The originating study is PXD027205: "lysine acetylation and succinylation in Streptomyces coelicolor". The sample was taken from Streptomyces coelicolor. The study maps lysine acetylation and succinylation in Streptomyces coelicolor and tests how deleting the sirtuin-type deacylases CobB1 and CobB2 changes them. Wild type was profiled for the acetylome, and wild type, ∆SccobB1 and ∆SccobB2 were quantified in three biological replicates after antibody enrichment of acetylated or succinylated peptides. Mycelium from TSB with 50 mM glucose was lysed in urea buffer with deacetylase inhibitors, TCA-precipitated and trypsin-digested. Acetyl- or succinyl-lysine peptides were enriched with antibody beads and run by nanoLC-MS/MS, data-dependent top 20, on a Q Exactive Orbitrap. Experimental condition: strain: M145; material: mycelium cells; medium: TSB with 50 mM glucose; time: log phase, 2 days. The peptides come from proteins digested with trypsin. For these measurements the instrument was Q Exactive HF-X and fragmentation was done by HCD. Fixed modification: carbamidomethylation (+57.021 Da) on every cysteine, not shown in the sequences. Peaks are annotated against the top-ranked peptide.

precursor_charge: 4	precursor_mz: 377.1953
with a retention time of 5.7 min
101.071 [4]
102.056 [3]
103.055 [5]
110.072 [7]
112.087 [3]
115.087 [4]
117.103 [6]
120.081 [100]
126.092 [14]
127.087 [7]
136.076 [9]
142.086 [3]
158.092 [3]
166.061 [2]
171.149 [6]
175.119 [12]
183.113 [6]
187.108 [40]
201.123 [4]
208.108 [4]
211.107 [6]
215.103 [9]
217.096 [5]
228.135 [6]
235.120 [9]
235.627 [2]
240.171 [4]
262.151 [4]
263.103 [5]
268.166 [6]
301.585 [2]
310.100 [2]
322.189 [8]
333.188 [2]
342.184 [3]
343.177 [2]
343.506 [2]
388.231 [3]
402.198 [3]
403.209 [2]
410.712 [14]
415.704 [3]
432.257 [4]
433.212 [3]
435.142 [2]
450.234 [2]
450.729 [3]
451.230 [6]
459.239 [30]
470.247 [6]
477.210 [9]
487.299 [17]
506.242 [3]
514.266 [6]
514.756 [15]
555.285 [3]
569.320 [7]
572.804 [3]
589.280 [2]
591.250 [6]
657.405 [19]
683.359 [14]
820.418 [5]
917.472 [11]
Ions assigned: 175.119 = y1; 262.151 = y2; 432.257 = y3; 569.320 = y4; 683.359 = y5; 342.184 = y5^2+; 820.418 = y6; 410.712 = y6^2+; 917.472 = y7; 459.239 = y7^2+; 572.804 = y9^2+; 263.103 = b2; 158.092 = y1-NH3; 402.198 = y6-NH3^2+; 450.234 = y7-H2O^2+; 450.729 = y7-NH3^2+; 514.266 = y8-H2O^2+; 514.756 = y8-NH3^2+; 187.108 = DV-CO internal; 215.103 = DV internal; 228.135 = VQ internal; 235.120 = PH internal; 101.071 = Imm-Q; 110.072 = Imm-H; 112.087 = Imm-R-NH3; 120.081 = Imm-F; 126.092 = Imm-K(ac)-NH3
Possible identities:
* FDVVQPHNHK[Acetyl]SR (high)
Modifications: acetylation on K10
Precursor mass error: -0.9 ppm
Intensity explained: 64%
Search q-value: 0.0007
Protein match: L-glutamate gamma-semialdehyde dehydrogenase (SCO5520, Q8CJR1)
Position in protein: 58-69
Taxon: Streptomyces coelicolor
Precursor neutral mass: 1504.752 Da
Stretches of unproven order: F1-D2, V4-Q5